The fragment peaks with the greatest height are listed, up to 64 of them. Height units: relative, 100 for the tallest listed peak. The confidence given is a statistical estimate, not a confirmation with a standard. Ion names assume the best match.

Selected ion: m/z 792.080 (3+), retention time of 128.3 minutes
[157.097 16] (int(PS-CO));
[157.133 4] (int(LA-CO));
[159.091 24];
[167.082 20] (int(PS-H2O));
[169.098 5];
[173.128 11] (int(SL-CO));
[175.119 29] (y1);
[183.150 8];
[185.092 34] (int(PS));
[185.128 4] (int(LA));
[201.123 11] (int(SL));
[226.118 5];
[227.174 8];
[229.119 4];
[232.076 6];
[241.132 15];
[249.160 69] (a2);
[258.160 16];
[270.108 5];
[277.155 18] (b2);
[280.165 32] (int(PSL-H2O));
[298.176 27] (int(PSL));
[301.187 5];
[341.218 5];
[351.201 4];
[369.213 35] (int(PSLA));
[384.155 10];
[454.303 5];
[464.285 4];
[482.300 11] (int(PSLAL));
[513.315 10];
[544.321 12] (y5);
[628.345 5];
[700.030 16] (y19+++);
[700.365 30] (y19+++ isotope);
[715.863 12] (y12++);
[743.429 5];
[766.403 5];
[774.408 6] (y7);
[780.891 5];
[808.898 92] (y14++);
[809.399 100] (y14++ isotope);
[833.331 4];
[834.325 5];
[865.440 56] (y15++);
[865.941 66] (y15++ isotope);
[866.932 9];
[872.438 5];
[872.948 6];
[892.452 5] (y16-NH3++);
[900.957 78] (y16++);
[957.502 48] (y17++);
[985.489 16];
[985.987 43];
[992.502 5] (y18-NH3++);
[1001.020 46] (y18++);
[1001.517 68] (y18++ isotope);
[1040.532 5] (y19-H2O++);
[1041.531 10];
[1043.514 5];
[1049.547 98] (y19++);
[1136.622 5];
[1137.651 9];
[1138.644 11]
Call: LYPSLALGEEELERTEAALNR [confident, 99%]
Elemental formula: C103H168N28O36
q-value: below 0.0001
From protein: Glutamate-1-semialdehyde 2,1-aminomutase (hemL, Q5LT17)
Taxon: Ruegeria pomeroyi
Precursor neutral mass: 2373.218 Da
Order taken from the database: L1-Y2, G8-E9, E10-R14, T15-E16, A17-N20

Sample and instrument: The study's record names Alteromonas macleodii and Ruegeria pomeroyi DSS-3. The sample: strain: DSS-3; material: cells; medium: acetate. Digestion protease: trypsin. Spectra from Orbitrap Fusion.